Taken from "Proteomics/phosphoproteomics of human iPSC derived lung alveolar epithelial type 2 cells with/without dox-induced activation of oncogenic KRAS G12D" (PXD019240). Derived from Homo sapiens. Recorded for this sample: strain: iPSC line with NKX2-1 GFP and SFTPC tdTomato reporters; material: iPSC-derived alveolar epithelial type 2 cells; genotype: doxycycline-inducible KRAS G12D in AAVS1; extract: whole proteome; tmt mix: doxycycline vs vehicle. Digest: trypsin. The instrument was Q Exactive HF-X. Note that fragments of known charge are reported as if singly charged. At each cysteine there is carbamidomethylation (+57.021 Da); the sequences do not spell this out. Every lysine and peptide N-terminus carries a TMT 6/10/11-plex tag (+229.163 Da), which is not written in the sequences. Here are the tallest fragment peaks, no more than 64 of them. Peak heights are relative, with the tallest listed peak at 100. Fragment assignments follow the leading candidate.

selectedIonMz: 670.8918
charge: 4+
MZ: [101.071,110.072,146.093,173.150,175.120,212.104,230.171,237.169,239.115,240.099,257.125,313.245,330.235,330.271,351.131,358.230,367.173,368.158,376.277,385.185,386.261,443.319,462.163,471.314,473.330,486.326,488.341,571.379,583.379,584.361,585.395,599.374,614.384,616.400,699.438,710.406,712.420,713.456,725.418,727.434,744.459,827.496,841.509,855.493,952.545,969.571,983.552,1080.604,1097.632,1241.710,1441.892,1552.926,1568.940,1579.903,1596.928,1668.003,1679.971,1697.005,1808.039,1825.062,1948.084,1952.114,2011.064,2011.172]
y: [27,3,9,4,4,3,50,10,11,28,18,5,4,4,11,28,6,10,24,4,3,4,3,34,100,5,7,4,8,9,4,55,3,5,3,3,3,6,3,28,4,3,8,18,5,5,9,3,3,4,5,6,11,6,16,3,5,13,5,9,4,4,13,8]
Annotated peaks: 101.071 Imm-Q | 230.171 intact tag | 237.169 y2²⁺ | 257.125 int. QQ | 330.235 a1 | 358.230 b1 | 376.277 y1 | 385.185 int. QQQ | 443.319 a2 | 471.314 b2 | 473.330 y2 | 486.326 int. QK | 571.379 a3 | 583.379 y3-H2O | 584.361 y3-NH3 | 585.395 int. QKV | 599.374 b3 | 614.384 int. QQK | 699.438 a4 | 710.406 b4-NH3 | 712.420 y4-NH3 | 713.456 int. QQKV | 727.434 b4 | 827.496 a5 | 855.493 b5 | 983.552 b6 | 1441.892 y8 | 1552.926 y9-NH3 | 1568.940 a9 | 1579.903 b9-NH3 | 1596.928 b9 | 1952.114 b12
Top hit: QLQQQQQQKVQQQQPK
Chance of being right: 99%
Chemical formula: C107[13C]12H201N32[15N]3O34; Share of listed intensity explained: 71%; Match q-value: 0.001; Source protein: Zinc finger homeobox protein 3 (ZFHX3, Q15911); Species: Homo sapiens; Residues the ladder does not order: V10-Q12